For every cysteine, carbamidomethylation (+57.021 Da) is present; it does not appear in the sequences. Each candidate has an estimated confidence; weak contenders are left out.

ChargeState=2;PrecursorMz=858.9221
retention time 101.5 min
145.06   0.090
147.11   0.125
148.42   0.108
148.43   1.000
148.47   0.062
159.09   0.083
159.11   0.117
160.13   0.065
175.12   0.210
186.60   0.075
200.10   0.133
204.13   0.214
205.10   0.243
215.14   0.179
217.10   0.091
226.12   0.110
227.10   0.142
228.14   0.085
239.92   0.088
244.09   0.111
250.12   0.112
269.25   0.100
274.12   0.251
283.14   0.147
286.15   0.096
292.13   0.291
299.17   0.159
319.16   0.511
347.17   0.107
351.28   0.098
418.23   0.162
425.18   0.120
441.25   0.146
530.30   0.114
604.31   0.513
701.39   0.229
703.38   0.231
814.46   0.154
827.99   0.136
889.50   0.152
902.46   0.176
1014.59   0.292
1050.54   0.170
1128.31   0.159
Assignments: y_1 +K = 147.11 | y_2 +G = 204.13 | y_3 +N[Deamidated] = 319.16 | y_4 +V = 418.23 | y_5 +W = 604.31 | y_6 +V = 703.38 | b_2 +FG = 205.10 | b_3 +S = 292.13 | b_3-H2O = 274.12 | int AQV = 299.17 | int FAQ = 347.17 | int NYF = 425.18 | imm W = 159.09
Top candidate: FGSVNYFAQVWVN[Deamidated]GK 0.99
Modifications: deamidation on N13
Calculated monoisotopic mass: 1715.8308 Da
Mass error: -0.6 ppm
Intensity explained: 38%
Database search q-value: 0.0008
Protein: Beta-glucuronidase (g.39279, A0A1B6FKQ2)
Residues: 144-158
Order taken from the database: F1-G2, V4-Q9

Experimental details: Sample details: organism: Cuerna striata; material: spermatostyles (pooled from several males); extract: SDS-PAGE gel slice, in-gel tryptic digest; fraction: gel slice 3. Digestion of the proteins employed trypsin. The peptides were measured on Orbitrap Fusion Lumos.